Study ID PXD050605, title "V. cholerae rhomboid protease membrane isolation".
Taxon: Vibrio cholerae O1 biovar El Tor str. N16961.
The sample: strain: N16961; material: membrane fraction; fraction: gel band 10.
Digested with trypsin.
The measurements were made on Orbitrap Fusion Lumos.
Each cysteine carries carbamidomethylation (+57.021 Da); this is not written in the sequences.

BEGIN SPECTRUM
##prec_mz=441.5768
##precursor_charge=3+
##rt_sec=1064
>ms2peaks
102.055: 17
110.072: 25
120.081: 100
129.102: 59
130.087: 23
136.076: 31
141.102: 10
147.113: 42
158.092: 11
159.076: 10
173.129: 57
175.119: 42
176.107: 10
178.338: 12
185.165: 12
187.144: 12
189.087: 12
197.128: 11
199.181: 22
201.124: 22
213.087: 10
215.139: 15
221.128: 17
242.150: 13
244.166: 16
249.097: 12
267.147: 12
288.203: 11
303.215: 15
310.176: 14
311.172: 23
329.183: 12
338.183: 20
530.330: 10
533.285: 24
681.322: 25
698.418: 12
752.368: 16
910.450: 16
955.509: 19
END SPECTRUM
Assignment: VTIVPTMYDKR
Probability correct: 90%
Other possibilities: n/a
Calculated mass: 1321.7064 Da
Mass error: +1.6 ppm
Share of listed intensity explained: 23%
Residues the ladder does not order: V1-T2, I3-V4, P5-D9
Peaks accounted for:
immonium Y	136.076
y1-NH3	158.092
a2	173.129
y1	175.119
b2	201.124
y2	303.215
y7	910.450